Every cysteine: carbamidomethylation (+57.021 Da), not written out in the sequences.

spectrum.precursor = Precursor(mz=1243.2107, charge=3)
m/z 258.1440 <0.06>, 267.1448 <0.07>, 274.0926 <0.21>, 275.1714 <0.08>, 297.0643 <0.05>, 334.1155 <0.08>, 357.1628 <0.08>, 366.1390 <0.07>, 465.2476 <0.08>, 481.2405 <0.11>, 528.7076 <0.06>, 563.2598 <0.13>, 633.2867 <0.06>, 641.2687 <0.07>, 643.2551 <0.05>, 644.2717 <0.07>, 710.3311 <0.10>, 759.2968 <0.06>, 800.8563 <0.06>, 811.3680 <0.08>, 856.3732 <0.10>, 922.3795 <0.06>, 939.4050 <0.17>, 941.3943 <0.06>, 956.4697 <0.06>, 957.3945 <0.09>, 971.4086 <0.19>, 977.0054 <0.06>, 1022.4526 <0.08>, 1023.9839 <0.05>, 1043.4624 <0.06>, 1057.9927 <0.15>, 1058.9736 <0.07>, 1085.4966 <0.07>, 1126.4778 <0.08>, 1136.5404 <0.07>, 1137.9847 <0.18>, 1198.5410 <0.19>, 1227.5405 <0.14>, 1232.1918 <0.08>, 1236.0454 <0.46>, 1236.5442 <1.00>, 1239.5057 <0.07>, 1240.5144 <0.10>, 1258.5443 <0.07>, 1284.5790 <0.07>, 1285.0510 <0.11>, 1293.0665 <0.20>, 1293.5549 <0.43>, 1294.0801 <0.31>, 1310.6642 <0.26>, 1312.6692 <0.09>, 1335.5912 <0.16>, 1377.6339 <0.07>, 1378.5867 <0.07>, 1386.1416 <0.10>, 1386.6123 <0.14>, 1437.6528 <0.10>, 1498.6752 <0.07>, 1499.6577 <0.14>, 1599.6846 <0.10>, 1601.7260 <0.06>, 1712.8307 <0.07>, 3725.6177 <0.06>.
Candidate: DVLH(ox)CTNTWNPVCATDDITYHNICTFCQQK
Conf.: 70%
Precursor neutral mass: 3726.610 Da
Fragment assignments: y2-NH3 = 258.1440; y2 = 275.1714; b4 = 481.2405; y4 = 563.2598; b5 = 641.2687; internal-PVCATD = 644.2717; y5 = 710.3311; y6 = 811.3680; b7 = 856.3732; b8-H2O = 939.4050; b8 = 957.3945; y7 = 971.4086; y16²⁺ = 1022.4526; b9-NH3 = 1126.4778; y18²⁺ = 1137.9847; y9 = 1198.5410; y20-NH3²⁺ = 1227.5405; y20²⁺ = 1236.0454; y20²⁺ M+1 = 1236.5442; b10-H2O = 1239.5057; b10-NH3 = 1240.5144; y21²⁺ = 1293.0665; y10 = 1335.5912; y11 = 1498.6752; y12 = 1599.6846

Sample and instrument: Species sampled: Equus caballus. Sample details: material: spermatozoa (semen pellet). Proteolytic enzyme: trypsin. Peptides were fragmented with HCD and the spectra were recorded on Q Exactive HF.